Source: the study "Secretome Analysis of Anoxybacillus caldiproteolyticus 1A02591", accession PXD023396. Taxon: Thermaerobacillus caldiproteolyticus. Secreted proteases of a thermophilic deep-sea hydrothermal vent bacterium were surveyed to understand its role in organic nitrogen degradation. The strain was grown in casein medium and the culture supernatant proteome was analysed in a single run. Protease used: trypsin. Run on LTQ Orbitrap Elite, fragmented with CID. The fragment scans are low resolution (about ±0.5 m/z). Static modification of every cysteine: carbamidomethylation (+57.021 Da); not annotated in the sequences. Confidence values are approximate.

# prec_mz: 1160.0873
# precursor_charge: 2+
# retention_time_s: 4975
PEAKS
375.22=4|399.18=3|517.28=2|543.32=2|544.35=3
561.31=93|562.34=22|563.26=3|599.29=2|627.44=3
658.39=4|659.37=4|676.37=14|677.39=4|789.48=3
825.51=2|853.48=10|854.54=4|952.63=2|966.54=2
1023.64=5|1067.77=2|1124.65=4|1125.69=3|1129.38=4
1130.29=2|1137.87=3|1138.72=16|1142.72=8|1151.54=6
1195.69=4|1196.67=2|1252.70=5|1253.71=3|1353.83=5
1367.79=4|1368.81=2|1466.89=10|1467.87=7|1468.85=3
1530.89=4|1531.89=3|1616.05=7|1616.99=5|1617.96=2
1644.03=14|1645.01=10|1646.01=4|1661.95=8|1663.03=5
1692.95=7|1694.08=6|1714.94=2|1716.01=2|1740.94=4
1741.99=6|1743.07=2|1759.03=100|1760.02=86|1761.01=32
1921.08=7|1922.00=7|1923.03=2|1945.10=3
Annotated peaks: 375.22 is y3 +VTR; 561.31 is y5 +GE; 676.37 is y6 +N(+0.98); 789.48 is y7 +L; 952.63 is y8 +Y; 1023.64 is y9 +A; 1252.70 is y12 +GAT; 1353.83 is y13 +T; 1466.89 is y14 +L; 1692.95 is y16 +PE; 1921.08 is y18 +PM; 627.44 is b5; 853.48 is b7 +PE; 966.54 is b8 +L; 1067.77 is b9 +T; 1367.79 is b13; 1530.89 is b14 +Y; 1644.03 is b15 +L; 1759.03 is b16 +N(+0.98); 1945.10 is b18 +GE; 543.32 is y5-H2O; 544.35 is y5-NH3; 658.39 is y6-H2O; 659.37 is y6-NH3; 1740.94 is b16-H2O; 1741.99 is b16-NH3; 825.51 is a7; 1616.05 is a15; 562.34 is y5 isotope; 677.39 is y6 isotope; 854.54 is b7 isotope; 1253.71 is y12 isotope; 1368.81 is b13 isotope; 1467.87 is y14 isotope; 1531.89 is b14 isotope; 1645.01 is b15 isotope; 1694.08 is y16 isotope; 1743.07 is b16-NH3 isotope; 1760.02 is b16 isotope; 1922.00 is y18 isotope
Call: LREPMPELTGATAYLN(+0.98)GEVTR - confident, 99%
Formula: C100H163N27O34S
Calculated mass: 2318.1576 Da
Precursor error: +1.0 ppm
Intensity explained: 79%
Backbone bonds with an ion: 11 of 20
Protein: Thiol-disulfide isomerase/thioredoxin (HNR31_000930, A0A7V9Z501)
Observed mass: 2318.160 Da